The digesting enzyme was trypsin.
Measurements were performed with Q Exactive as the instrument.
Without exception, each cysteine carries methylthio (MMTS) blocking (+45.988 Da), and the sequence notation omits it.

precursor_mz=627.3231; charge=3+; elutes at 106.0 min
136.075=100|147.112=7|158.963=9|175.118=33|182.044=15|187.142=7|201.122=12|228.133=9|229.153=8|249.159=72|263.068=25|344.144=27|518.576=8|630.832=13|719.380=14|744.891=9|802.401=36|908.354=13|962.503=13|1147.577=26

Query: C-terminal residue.
Arginine (R).

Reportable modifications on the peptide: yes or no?
The answer is no.

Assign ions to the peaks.
136.08 → Y immonium
249.16 → a2+
802.40 → y13++
175.12 → y1+
344.14 → int. LDD
1147.58 → y9+
719.38 → y5+
630.83 → y10++
962.50 → y7+
744.89 → y12++

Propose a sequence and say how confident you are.
#1 YLDDLLGQDKTEWKR (near certain)

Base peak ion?
The annotation at m/z 136.075 is Y immonium, which stands for the immonium ion of tyrosine.

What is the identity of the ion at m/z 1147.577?
What appears at m/z 1147.577 is y9+, namely the last 9 residues (GQDKTEWKR), charge 1+.

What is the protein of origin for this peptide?
Alpha-1,2-mannosyltransferase MNN2 (MNN2, P38069), residues 560 to 574.